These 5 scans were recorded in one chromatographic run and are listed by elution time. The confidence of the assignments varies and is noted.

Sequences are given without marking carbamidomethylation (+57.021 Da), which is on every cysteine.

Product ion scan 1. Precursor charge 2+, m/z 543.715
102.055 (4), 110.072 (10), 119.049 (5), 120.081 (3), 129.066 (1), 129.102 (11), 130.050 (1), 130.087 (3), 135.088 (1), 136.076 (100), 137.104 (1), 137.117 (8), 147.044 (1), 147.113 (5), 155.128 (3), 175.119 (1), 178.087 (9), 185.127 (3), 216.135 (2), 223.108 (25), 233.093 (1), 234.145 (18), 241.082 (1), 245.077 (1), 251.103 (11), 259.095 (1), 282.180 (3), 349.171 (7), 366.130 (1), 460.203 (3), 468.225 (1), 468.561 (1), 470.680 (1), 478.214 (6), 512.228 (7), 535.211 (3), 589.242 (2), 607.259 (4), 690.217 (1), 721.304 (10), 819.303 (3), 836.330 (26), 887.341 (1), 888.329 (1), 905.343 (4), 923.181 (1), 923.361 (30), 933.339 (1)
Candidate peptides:
  YSDNEEDSK, 0.99
Ion assignments: 136.076 -> immonium Y | 923.361 -> y8 | 836.330 -> y7 | 223.108 -> a2 | 234.145 -> y2 | 251.103 -> b2 | 129.102 -> y1-H2O | 721.304 -> y6 | 349.171 -> y3 | 478.214 -> y4 | 147.113 -> y1 | 607.259 -> y5 | 905.343 -> y8-H2O | 102.055 -> immonium E | 130.087 -> y1-NH3 | 460.203 -> y4-H2O | 819.303 -> y7-NH3 | 589.242 -> y5-H2O | 216.135 -> y2-H2O | 366.130 -> b3 | 245.077 -> int(ED) | 241.082 -> int(EE-H2O) | 233.093 -> b2-H2O | 259.095 -> int(EE)

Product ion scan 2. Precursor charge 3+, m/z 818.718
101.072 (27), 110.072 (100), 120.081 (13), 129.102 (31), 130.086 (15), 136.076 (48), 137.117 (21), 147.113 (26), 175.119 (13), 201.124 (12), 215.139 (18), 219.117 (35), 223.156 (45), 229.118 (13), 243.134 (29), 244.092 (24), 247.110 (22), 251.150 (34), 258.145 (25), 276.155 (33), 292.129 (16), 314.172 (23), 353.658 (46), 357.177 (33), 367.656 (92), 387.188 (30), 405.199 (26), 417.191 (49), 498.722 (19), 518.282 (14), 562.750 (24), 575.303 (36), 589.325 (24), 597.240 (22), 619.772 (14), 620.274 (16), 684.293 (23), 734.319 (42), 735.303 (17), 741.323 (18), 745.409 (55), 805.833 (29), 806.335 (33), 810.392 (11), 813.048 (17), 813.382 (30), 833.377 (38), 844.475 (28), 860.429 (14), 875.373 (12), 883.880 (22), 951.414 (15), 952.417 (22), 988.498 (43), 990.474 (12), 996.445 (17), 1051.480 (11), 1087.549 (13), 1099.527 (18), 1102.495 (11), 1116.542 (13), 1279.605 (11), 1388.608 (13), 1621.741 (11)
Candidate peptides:
  HIDCAHVYQNENEVGVAIQ(deam)EK, 0.99
Ion assignments: 110.072 -> immonium H | 367.656 -> b6++ | 745.409 -> y7 | 417.191 -> b7++ | 136.076 -> immonium Y | 223.156 -> a2 | 833.377 -> b7 | 251.150 -> b2 | 276.155 -> y2 | 806.335 -> b13++ isotope | 129.102 -> y1-H2O | 813.382 -> precursor-NH3+++ isotope | 387.188 -> y3-H2O | 805.833 -> b13++ | 243.134 -> int(IQ(deam)) | 844.475 -> y8 | 101.072 -> immonium Q | 147.113 -> y1 | 405.199 -> y3 | 258.145 -> y2-H2O | 244.092 -> int(NE) | 589.325 -> y5 | 562.750 -> b9++ | 314.172 -> int(AIQ(deam)) | 684.293 -> b11++ | 883.880 -> b15++ | 597.240 -> b5 | 498.722 -> b8++ | 215.139 -> int(IQ(deam)-CO) | 741.323 -> b12++ | 996.445 -> b8 | 813.048 -> precursor-NH3+++ | 292.129 -> int(YQ) | 620.274 -> b10++ isotope | 130.086 -> y1-NH3 | 518.282 -> y4 | 619.772 -> b10++ | 1087.549 -> y10 | 229.118 -> int(ID) | 875.373 -> b15-NH3++ | 201.124 -> int(ID-CO) | 1102.495 -> y19++

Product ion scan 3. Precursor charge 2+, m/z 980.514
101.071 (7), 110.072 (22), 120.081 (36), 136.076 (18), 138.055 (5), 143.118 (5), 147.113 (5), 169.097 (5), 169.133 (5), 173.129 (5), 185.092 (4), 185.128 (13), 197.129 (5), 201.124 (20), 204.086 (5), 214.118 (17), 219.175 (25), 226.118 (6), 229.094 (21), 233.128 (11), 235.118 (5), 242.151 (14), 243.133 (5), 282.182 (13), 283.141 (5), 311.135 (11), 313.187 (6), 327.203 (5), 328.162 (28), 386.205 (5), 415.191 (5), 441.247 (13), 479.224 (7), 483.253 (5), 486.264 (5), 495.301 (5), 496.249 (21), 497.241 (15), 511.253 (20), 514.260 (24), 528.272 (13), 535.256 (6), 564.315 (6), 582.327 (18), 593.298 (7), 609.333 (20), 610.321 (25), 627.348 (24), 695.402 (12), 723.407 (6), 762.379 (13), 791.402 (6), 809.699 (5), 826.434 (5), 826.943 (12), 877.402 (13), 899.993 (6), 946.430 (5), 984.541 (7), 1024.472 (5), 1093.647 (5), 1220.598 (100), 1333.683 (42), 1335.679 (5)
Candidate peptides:
  ISVNNVLPVFDNLMQQ(deam)K, 0.50
  ISVNNVLPVFDNLMQ(deam)QK, 0.45
The doubt is over which residue is modified.
Ion assignments, taking the likeliest candidate: 1220.598 -> y10 | 1333.683 -> y11 | 120.081 -> immonium F | 328.162 -> int(VNN) | 610.321 -> b6-NH3 | 627.348 -> b6 | 229.094 -> int(NN) | 511.253 -> b5-NH3 | 201.124 -> b2 | 609.333 -> b6-H2O | 214.118 -> int(VN) | 528.272 -> b5 | 877.402 -> y7 | 441.247 -> int(NNVL) | 762.379 -> y6 | 282.182 -> b3-H2O | 101.071 -> immonium Q | 535.256 -> y4 | 723.407 -> b7-NH3 | 386.205 -> y3-H2O | 173.129 -> a2 | 327.203 -> int(NVL) | 147.113 -> y1 | 1024.472 -> y8 | 415.191 -> int(SVNN) | 169.133 -> int(PV-CO) | 197.129 -> int(PV)

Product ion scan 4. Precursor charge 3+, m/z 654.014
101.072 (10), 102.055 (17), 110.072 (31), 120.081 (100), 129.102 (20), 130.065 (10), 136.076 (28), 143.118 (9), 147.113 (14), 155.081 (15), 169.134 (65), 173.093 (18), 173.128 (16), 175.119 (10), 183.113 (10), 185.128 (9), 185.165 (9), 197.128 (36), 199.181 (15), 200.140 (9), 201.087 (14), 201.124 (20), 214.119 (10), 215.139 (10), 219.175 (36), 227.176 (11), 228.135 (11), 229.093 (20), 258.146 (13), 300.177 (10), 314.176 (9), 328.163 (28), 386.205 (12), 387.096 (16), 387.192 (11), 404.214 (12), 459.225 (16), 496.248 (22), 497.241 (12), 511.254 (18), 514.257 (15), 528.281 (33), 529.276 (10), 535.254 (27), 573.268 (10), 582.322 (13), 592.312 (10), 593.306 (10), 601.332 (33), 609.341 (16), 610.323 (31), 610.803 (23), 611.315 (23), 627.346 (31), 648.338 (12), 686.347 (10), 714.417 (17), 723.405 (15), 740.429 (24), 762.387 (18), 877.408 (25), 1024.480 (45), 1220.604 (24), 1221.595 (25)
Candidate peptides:
  ISVNNVLPVFDNLMQQ(deam)K, 0.75
  ISVNNVLPVFDNLMQ(deam)QK, 0.20
The doubt is over which residue is modified.
Ion assignments, taking the likeliest candidate: 120.081 -> immonium F | 169.134 -> int(PV-CO) | 1024.480 -> y8 | 197.128 -> int(PV) | 528.281 -> b5 | 610.323 -> b6-NH3 | 627.346 -> b6 | 328.163 -> int(VNN) | 535.254 -> y4 | 877.408 -> y7 | 1220.604 -> y10 | 740.429 -> b7 | 610.803 -> y10++ | 129.102 -> y1-H2O | 201.124 -> b2 | 229.093 -> int(NN) | 762.387 -> y6 | 511.254 -> b5-NH3 | 609.341 -> b6-H2O | 459.225 -> int(PVFD) | 173.128 -> a2 | 723.405 -> b7-NH3 | 147.113 -> y1 | 258.146 -> y2-H2O | 404.214 -> y3 | 386.205 -> y3-H2O | 648.338 -> y5 | 387.192 -> y3-NH3 | 228.135 -> int(NL) | 101.072 -> immonium Q | 130.065 -> y2-NH3++ | 214.119 -> int(VN) | 573.268 -> int(PVFDN) | 686.347 -> int(PVFDNL) | 183.113 -> b2-H2O | 200.140 -> int(NL-CO)

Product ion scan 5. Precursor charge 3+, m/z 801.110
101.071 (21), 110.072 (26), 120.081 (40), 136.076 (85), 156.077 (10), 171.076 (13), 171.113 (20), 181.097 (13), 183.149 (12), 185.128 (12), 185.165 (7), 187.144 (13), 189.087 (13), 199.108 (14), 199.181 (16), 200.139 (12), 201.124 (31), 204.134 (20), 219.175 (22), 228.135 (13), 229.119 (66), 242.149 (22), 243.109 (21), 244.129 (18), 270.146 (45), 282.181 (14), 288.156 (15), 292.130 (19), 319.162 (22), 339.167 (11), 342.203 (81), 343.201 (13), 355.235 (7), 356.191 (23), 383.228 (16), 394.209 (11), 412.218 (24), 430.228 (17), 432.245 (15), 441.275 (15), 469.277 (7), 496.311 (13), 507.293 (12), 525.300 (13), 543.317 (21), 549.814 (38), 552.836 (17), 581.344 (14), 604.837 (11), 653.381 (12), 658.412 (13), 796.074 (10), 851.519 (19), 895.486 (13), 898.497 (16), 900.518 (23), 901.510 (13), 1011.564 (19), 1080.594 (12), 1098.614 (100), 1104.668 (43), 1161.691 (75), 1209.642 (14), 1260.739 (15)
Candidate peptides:
  STVAALLQNLYQPTGGQLLLDGK via the M+1 peak, 0.85
Ion assignments: 1098.614 -> y11 | 136.076 -> immonium Y | 342.203 -> int(LLD) | 270.146 -> b3-H2O | 549.814 -> y11++ | 412.218 -> b5-H2O | 900.518 -> y9 | 356.191 -> int(LQN) | 319.162 -> y3 | 242.149 -> int(VAA) | 543.317 -> b6 | 243.109 -> int(GGQ) | 101.071 -> immonium Q | 204.134 -> y2 | 430.228 -> b5 | 898.497 -> b9 | 288.156 -> b3 | 432.245 -> y4 | 1209.642 -> y12-NH3 | 658.412 -> y6 | 189.087 -> b2 | 171.076 -> b2-H2O | 525.300 -> b6-H2O | 1080.594 -> y11-H2O | 604.837 -> y12-H2O++ | 469.277 -> int(LLQN) | 355.235 -> int(LLQ)

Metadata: Sample from Homo sapiens. Experimental condition: material: formalin-fixed paraffin-embedded tumor tissue; clinical group: diffuse large B-cell lymphoma; mixed: patient tumor and super-SILAC cell line standard; extract: tryptic peptides, strong anion exchange fractionation. Protein cleavage by trypsin. Fragmentation by HCD.